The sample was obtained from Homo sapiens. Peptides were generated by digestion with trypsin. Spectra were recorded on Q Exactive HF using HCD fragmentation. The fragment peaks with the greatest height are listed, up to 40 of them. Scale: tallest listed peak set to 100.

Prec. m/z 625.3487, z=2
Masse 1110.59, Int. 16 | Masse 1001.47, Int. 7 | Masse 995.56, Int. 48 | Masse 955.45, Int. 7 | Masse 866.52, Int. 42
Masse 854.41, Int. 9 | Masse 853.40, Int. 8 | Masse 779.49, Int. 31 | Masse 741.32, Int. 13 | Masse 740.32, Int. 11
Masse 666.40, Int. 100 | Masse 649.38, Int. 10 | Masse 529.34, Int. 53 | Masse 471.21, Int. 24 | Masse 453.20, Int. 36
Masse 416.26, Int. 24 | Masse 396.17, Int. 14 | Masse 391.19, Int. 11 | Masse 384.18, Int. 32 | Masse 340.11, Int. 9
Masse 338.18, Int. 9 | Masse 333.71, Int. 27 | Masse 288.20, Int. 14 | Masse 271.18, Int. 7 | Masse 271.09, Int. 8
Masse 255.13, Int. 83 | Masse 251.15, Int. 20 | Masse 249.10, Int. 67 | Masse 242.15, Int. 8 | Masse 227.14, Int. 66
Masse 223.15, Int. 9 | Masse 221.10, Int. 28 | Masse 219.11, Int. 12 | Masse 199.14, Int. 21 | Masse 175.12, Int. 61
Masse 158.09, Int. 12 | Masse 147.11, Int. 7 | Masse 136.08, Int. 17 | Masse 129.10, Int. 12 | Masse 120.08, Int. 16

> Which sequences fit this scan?
[Delta:H(2)C(2)]-IDESIHLQLR
Estimated confidence: fairly confident, 90%
Alternative assignments: none

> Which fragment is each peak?
158.09: y1-NH3
175.12: y1
223.15: int. IH-CO
227.14: a2
242.15: int. LQ
251.15: int. IH
255.13: b2
271.18: y2-NH3
288.20: y2
333.71: y5^2
338.18: int. SIH
384.18: b3
416.26: y3
453.20: b4-H2O
471.21: b4
529.34: y4
649.38: y5-NH3
666.40: y5
779.49: y6
866.52: y7
995.56: y8
1110.59: y9

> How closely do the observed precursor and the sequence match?
Calculation gives m/z 625.3486, hence an error of +0.2 ppm.